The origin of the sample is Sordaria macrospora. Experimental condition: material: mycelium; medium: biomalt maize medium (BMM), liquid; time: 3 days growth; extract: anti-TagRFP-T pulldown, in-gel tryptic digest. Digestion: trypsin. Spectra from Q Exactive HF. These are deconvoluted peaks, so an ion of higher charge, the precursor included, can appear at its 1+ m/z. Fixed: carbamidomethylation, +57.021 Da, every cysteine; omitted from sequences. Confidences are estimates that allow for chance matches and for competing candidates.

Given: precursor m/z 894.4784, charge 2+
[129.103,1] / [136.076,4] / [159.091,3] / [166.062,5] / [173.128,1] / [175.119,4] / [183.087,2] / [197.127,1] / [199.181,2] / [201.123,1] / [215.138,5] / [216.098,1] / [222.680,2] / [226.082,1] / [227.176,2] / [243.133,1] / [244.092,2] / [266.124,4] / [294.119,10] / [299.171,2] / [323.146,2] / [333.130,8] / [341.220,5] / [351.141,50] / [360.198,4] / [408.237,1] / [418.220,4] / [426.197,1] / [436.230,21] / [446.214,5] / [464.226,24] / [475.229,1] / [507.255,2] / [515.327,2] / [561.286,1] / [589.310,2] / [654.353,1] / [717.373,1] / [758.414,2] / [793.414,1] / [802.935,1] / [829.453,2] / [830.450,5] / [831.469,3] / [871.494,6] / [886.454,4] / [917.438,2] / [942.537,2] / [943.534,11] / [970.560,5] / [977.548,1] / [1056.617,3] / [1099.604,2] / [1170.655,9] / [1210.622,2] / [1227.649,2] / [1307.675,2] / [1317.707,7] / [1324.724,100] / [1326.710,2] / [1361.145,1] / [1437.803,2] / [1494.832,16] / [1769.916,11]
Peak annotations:
m/z 166.06: b1
m/z 175.12: y1
m/z 199.18: internal LL-CO
m/z 216.10: internal NE-CO
m/z 226.08: internal NE-H2O
m/z 227.18: internal LL
m/z 244.09: internal NE
m/z 266.12: a2
m/z 294.12: b2
m/z 299.17: internal QGL
m/z 323.15: a3
m/z 333.13: b3-H2O
m/z 341.22: internal NLL
m/z 351.14: b3
m/z 436.23: a4
m/z 446.21: b4-H2O
m/z 464.23: b4
m/z 507.26: b9-NH3^2
m/z 515.33: y4
m/z 561.29: b5
m/z 654.35: y11-NH3^2
m/z 758.41: y6
m/z 802.94: y14-H2O^2
m/z 871.49: y7
m/z 917.44: b8
m/z 970.56: y8
m/z 1099.60: y9
m/z 1210.62: y10-NH3
m/z 1227.65: y10
m/z 1307.68: y11-NH3
m/z 1324.72: y11
m/z 1437.80: y12
m/z 1494.83: y13
Top candidate: (fo)-HQGLPQEVLNENLLR - 90%
Precursor error: +5.4 ppm; Bond coverage: 11 of 14; From protein: Alpha-S1-casein (CSN1S1, P02662); Neutral mass: 1786.942 Da